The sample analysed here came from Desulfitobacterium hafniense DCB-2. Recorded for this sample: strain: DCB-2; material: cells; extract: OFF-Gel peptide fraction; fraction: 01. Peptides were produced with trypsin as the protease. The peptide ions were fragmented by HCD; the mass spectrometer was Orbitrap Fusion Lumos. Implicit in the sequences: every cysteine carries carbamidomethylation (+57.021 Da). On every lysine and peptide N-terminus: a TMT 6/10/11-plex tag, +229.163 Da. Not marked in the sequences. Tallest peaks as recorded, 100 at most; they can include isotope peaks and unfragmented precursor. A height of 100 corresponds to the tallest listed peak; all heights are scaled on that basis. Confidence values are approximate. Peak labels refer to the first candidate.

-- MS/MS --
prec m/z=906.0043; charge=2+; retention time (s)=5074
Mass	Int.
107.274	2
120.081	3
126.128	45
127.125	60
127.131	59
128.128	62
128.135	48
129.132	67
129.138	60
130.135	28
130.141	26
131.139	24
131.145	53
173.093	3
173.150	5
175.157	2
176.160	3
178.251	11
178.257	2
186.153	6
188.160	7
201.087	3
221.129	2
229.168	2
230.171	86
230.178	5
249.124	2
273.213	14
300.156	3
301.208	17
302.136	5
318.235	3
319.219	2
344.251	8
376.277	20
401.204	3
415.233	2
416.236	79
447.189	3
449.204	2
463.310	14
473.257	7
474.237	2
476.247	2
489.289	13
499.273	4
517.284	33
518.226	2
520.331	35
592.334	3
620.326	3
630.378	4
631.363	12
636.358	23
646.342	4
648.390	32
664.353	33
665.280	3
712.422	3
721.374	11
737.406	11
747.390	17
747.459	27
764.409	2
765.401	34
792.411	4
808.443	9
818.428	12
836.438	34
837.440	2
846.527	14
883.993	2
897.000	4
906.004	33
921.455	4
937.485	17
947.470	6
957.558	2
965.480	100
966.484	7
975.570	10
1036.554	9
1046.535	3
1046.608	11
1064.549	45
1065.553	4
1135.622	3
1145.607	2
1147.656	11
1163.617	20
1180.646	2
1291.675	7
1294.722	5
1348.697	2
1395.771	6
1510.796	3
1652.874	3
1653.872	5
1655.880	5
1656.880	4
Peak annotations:
y1 +K	376.28
y2 +S	463.31
y3 +G	520.33
y4 +Q	648.39
y5 +V	747.46
y6 +V	846.53
y7 +E	975.57
y8 +A	1046.61
y9 +T	1147.66
y10 +F	1294.72
y11 +T	1395.77
y12 +D	1510.80
b1 +A	301.21
b2 +D	416.24
b3 +T	517.28
b4 +F	664.35
b5 +T	765.40
b6 +A	836.44
b7 +E	965.48
b8 +V	1064.55
b9 +V	1163.62
b10 +Q	1291.68
b11 +G	1348.70
y4-18	630.38
y4-17	631.36
y7-18	957.56
b3-18	499.27
b4-18	646.34
b5-18	747.39
b6-18	818.43
b7-18	947.47
b8-18	1046.54
b9-18	1145.61
a1	273.21
a3	489.29
a4	636.36
a5	737.41
a6	808.44
a7	937.49
a8	1036.55
a9	1135.62
precursor-18(2+)	897.00
precursor(2+)	906.00
TA internal	173.09
AE internal	201.09
TF-28 internal	221.13
TF internal	249.12
AEV internal	300.16
TAE internal	302.14
TAEV internal	401.20
FTAE internal	449.20
immonium F	120.08
cleaved tag	230.17
reporter ion	126.13
reporter ion	127.13
reporter ion	127.13
reporter ion	128.13
reporter ion	128.14
reporter ion	129.13
reporter ion	129.14
reporter ion	130.14
reporter ion	130.14
reporter ion	131.14
reporter ion	131.15
b6 iso1	837.44
b7 iso1	966.48
b8 iso1	1065.55
Interpretation: ADTFTAEVVQGSK
ID confidence: 99%
Calculated mass: 1809.9878 Da | Error: +3.4 ppm | Explained intensity: 92% | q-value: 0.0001 | Protein match: Ig domain protein (Dhaf_4481, B8FWI4) | Protein positions: 403-415 | Protein's organism: Desulfitobacterium hafniense | Neutral mass: 1809.994 Da